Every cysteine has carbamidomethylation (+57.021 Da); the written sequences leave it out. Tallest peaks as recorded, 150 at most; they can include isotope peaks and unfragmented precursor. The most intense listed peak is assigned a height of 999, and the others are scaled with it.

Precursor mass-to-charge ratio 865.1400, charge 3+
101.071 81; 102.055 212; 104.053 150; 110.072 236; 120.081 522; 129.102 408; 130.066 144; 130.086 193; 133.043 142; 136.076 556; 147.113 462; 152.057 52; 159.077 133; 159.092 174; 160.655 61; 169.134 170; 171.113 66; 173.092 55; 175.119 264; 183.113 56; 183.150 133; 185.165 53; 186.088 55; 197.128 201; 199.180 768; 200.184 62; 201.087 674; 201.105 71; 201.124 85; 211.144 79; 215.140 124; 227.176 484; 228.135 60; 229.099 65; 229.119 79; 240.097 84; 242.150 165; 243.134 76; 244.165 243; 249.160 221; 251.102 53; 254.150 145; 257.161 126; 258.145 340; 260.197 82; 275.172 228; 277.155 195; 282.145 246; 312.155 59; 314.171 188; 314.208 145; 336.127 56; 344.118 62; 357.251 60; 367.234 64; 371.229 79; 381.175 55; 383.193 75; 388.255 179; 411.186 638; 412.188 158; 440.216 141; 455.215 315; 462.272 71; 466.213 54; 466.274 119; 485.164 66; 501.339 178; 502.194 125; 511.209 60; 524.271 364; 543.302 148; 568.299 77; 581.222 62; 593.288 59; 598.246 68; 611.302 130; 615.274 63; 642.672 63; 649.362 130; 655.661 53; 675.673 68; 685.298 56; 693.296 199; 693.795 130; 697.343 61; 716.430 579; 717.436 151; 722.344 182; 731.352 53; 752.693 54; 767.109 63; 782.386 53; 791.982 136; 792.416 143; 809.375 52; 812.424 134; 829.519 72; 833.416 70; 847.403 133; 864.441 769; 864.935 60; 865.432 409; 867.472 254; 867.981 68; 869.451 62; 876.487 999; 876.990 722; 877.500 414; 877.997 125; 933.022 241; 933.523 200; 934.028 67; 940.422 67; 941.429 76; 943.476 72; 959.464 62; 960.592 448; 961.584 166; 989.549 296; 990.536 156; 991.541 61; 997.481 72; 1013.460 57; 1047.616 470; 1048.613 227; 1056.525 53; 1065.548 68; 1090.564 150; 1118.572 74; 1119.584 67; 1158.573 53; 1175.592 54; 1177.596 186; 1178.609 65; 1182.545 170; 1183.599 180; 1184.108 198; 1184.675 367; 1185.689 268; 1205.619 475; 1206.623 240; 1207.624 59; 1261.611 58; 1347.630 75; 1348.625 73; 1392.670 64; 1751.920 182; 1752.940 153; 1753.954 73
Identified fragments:
175.12: y1
960.59: y8
1047.62: y9
1184.68: y10
876.49: y15^2+
933.02: y16^2+
990.54: y17^2+
1183.60: y21^2+
227.18: b2
314.21: b3
867.47: y15-18^2+
367.23: b4-18
199.18: a2
344.12: int. NND
440.22: int. NDIP
455.22: int. PVEE
568.30: int. PVEEI
102.06: immonium E
110.07: immonium H
120.08: immonium F
200.18: a2 13C
867.98: y15-18^2+ 13C
876.99: y15^2+ 13C
933.52: y16^2+ 13C
934.03: y16^2+ 13C2
1048.61: y9 13C
1184.11: y21^2+ 13C
Best candidate: ILSANNDIPVEEIHSPFTTILLR at M+1, highly likely
Mods: none
Formula: C117H190N30O36
Explained intensity: 31%
Bond coverage: 9 of 22

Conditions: Sample from Homo sapiens. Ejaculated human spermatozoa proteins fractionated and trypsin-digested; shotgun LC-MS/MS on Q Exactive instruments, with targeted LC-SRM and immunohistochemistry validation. Enzyme: trypsin. Fragmentation mode: HCD.